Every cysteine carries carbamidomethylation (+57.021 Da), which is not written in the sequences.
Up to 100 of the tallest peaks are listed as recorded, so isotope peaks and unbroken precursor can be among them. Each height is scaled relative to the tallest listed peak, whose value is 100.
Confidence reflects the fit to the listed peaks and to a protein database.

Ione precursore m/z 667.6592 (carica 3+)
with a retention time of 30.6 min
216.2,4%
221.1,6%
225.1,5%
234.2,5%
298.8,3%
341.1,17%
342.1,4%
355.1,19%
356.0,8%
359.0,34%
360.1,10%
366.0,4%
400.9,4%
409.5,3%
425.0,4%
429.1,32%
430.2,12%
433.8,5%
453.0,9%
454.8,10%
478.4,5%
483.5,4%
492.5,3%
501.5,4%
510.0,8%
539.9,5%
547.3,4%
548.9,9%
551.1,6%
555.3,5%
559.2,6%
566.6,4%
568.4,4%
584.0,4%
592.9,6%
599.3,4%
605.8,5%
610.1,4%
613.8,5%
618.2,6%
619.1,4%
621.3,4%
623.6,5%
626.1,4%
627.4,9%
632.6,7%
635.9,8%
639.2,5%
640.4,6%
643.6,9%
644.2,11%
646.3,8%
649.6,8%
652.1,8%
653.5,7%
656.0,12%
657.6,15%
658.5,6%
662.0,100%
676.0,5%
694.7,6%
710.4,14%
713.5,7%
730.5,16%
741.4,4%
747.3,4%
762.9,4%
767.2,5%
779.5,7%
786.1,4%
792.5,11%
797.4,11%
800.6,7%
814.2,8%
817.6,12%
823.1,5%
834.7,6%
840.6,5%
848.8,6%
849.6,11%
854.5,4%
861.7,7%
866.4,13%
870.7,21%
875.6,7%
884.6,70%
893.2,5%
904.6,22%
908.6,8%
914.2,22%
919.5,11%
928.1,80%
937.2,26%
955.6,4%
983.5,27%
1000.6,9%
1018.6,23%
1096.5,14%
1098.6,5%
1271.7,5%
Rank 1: SSSRYESSVNSSPRATASK
How sure: 0.99
Explained intensity: 47%
Bond coverage: 12 of 18
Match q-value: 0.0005
Stretches of unproven order: Y5-E6, S8-V9, P13-R14, A15-A17
Ions assigned:
* 662.0 = p-18^3
* 928.1 = b18^2
* 884.6 = b17^2
* 983.5 = b9
* 1018.6 = y10
* 904.6 = y9
* 914.2 = y17^2
* 870.7 = y16^2
* 730.5 = y7
* 710.4 = b6
* 866.4 = b8-18
* 817.6 = y8
* 792.5 = y15^2
* 797.4 = b7
* 1000.6 = y10-18
* 627.4 = b12-18^2
* 453.0 = y9^2
* 510.0 = y10^2
* 713.5 = y7-17
* 592.9 = b11^2
* 1271.7 = b12
* 762.9 = b14^2
* 216.2 = y2-18
* 492.5 = b9^2

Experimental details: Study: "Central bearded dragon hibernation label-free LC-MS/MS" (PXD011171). Organism(s): Pogona vitticeps. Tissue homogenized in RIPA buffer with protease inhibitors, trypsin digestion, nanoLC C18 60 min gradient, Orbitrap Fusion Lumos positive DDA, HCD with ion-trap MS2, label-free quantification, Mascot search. Protease for the digest: trypsin. MS used: Orbitrap Fusion Lumos. Fragment tolerance: 0.5 m/z.